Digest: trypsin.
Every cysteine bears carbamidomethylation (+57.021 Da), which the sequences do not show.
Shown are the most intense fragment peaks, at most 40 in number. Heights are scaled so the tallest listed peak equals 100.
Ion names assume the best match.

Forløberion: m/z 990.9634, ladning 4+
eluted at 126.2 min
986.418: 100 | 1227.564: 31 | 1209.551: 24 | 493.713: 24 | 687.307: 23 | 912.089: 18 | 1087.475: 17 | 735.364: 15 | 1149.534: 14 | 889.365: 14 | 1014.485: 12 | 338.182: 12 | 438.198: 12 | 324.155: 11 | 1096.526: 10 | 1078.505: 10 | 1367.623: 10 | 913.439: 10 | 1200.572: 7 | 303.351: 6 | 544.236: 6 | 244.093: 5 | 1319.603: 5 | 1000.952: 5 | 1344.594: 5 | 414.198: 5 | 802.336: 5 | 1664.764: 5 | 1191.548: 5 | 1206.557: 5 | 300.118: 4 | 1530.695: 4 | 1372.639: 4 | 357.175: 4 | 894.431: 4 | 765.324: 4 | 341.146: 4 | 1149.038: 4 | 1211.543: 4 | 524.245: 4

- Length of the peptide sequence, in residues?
  35 residues.

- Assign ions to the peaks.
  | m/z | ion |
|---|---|
| 338.182 | y2 |
| 524.245 | y4 |
| 687.307 | y5 |
| 802.336 | y6 |
| 889.365 | y7 |
| 986.418 | y8 |
| 493.713 | y8++ |
| 1087.475 | y9 |
| 544.236 | y9++ |
| 1344.594 | y12 |
| 1530.695 | y13 |
| 1149.038 | y20++ |
| 1367.623 | y24++ |
| 912.089 | y24+++ |
| 244.093 | b2 |
| 357.175 | b3 |
| 414.198 | b4 |
| 894.431 | b8 |
| 1096.526 | b10 |
| 1227.564 | b11 |
| 1664.764 | b15 |
| 1078.505 | b10-H2O |
| 1209.551 | b11-H2O |
| 1372.639 | b25-NH3++ |
| 300.118 | int. PSD |
| 324.155 | int. PPE |
| 341.146 | int. PEN |
| 438.198 | int. PPEN |

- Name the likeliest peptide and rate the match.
  NELGIEHTTTMPPENPSLPKEDWGSLTPSDYGEYR (confidence 99%)

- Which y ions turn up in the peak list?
  y2, y4, y5, y6, y7, y8, y9, y12, y13, y20 and y24.

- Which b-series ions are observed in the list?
  b2, b3, b4, b8, b10, b11 and b15.

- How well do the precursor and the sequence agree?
  With a calculated m/z of 990.9613, the error comes to +2.1 ppm.